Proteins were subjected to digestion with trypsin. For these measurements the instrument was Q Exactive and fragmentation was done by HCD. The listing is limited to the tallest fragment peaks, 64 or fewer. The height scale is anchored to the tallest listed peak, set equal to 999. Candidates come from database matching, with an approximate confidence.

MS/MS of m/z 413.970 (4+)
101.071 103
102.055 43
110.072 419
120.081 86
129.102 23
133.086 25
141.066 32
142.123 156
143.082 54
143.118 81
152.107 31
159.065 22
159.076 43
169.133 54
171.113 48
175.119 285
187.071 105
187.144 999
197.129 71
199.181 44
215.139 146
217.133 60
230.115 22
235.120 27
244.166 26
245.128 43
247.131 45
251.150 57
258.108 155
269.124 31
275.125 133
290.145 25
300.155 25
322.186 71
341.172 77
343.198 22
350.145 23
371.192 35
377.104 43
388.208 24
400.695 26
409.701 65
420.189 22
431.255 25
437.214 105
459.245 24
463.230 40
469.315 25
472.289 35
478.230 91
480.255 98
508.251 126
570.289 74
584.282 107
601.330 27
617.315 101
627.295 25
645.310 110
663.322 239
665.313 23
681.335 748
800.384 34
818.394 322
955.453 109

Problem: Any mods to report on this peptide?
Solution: The answer is no.

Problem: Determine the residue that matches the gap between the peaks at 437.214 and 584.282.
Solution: The residue matching the gap of 147.068 is phenylalanine (F), residue mass 147.068.

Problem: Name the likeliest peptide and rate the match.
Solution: ITLGEALHHPFFDR (prob. 0.99)

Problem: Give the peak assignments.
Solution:
* 175.119 = y1
* 290.145 = y2
* 437.214 = y3
* 584.282 = y4
* 681.335 = y5
* 341.172 = y5(2+)
* 818.394 = y6
* 409.701 = y6(2+)
* 955.453 = y7
* 478.230 = y7(2+)
* 570.289 = y9(2+)
* 663.322 = y11(2+)
* 215.139 = b2
* 420.189 = y3-NH3
* 800.384 = y6-H2O
* 400.695 = y6-H2O(2+)
* 197.129 = b2-H2O
* 187.144 = a2
* 143.118 = LG-CO internal
* 159.076 = GE-CO internal
* 171.113 = LG internal
* 187.071 = GE internal
* 217.133 = PF-CO internal
* 235.120 = HP internal
* 245.128 = PF internal
* 247.131 = HH-CO internal
* 251.150 = LH internal
* 258.108 = GEA internal
* 275.125 = HH internal
* 300.155 = LGE internal
* 322.186 = ALH internal
* 371.192 = LGEA internal
* 388.208 = LHH internal
* 459.245 = ALHH internal
* 102.055 = imm E
* 110.072 = imm H
* 120.081 = imm F

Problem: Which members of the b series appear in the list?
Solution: b2.

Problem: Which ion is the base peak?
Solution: The ion a2 accounts for m/z 187.144: the first 2 residues (IT), charge 1+, minus CO.